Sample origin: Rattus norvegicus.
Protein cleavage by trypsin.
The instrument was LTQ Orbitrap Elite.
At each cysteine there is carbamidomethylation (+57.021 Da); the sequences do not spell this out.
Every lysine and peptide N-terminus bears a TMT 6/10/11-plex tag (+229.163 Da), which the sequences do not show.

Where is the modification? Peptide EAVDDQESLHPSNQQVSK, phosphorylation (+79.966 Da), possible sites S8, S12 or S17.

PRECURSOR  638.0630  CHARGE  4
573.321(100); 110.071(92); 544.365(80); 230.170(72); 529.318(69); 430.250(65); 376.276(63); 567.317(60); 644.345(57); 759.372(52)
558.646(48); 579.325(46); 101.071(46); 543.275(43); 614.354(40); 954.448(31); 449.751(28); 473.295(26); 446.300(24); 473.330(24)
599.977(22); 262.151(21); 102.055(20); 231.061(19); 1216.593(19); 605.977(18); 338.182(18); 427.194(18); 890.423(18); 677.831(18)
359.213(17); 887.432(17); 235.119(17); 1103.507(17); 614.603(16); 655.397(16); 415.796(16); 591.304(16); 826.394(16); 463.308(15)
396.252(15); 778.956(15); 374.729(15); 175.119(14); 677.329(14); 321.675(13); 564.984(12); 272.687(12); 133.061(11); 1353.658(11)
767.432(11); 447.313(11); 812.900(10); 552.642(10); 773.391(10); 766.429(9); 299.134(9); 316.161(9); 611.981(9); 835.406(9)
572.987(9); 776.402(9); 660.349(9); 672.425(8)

The site that agrees with y(2) at 543.275, b(14)(2+) at 890.423 and b(15)(2+) at 954.448 is S17 and not S12. Judged by y(2) at 543.275, b(15)(2+) at 954.448 and b(9) at 1216.593, the fit is to S17 and not to S8. Result: site S17, EAVDDQESLHPSNQQVS(ph)K.

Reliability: 0.99
Peak labels:
110.071  imm(H)
544.365  y(3)-98
230.170  cleaved tag
529.318  b(3)
430.250  b(2)
376.276  y(1)
644.345  b(4)
759.372  b(5)
101.071  imm(Q)
543.275  y(2)
954.448  b(15)(2+)
102.055  imm(E)
231.061  internal DD
1216.593  b(9)
338.182  internal SLH
427.194  internal PSNQ
890.423  b(14)(2+)
677.831  b(10)(2+) 13C
359.213  b(1)
887.432  b(6)
235.119  internal HP
1103.507  b(8)
826.394  b(13)(2+)
677.329  b(10)(2+)
321.675  y(3)(2+)
272.687  y(3)-98(2+)
1353.658  b(10)
299.134  internal PSN
672.425  y(4)-98